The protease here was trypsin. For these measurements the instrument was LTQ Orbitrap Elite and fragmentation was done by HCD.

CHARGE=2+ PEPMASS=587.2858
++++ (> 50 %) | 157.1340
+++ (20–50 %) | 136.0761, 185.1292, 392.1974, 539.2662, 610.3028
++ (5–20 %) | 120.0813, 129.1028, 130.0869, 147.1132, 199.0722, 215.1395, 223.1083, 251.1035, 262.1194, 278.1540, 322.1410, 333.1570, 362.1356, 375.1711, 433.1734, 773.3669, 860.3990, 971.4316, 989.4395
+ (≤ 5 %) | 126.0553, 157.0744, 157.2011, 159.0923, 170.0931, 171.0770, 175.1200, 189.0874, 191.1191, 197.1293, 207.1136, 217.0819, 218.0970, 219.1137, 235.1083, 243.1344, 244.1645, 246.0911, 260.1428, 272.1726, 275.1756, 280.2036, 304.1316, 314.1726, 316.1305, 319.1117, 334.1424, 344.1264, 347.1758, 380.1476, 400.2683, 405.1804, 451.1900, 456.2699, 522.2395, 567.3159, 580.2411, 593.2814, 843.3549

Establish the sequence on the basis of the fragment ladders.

Charge 2+ and m/z 587.2858 put the neutral mass of the precursor at 1172.557 Da.

Stepping through the y ions from the C-terminus, beginning from water plus a proton (19.018):
y1 147.1132: +128.0954 = K
y2 278.1540: +131.0408 = M
y3 392.1974: +114.0434 = N
y4 539.2662: +147.0688 = F
y5 610.3028: +71.0366 = A
y6 773.3669: +163.0641 = Y
y7 860.3990: +87.0321 = S
y8 989.4395: +129.0405 = E
From the last y ion to the intact peptide (MH+): 184.12 = a gap, perhaps A + L/I

b series read N-terminus first; origin at a proton (1.007):
b2 185.1292: +184.1219 = a gap, perhaps A + L/I
b3 314.1726: +129.0434 = E

These singly charged ions give only part of the sequence: [184.1219]ESYAFNMK.

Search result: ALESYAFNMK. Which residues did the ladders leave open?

184.1219 Da is AL, whose residues add up to 184.121.
The peptide's calculated mass is 1172.554 Da.

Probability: 0.99
Fragment annotation:
ion	m/z
y1	147.1132
y2	278.1540
y3	392.1974
y4	539.2662
y5	610.3028
y6	773.3669
y7	860.3990
y8	989.4395
b2	185.1292
b3	314.1726
y1-H2O	129.1028
y1-NH3	130.0869
y2-H2O	260.1428
y3-NH3	375.1711
y4-NH3	522.2395
y5-NH3	593.2814
y8-H2O	971.4316
a2	157.1340
internal ES-CO	189.0874
internal AF-CO	191.1191
internal ES-H2O	199.0722
internal YA-CO	207.1136
internal LE-CO	215.1395
internal ES	217.0819
internal NM-CO	218.0970
internal AF	219.1137
internal SY-CO	223.1083
internal YA	235.1083
internal LE	243.1344
internal NM	246.0911
internal SY	251.1035
internal FN	262.1194
internal SYA-H2O	304.1316
internal SYA	322.1410
internal AFN	333.1570
internal ESY-H2O	362.1356
internal ESY	380.1476
imm. F	120.0813
imm. Y	136.0761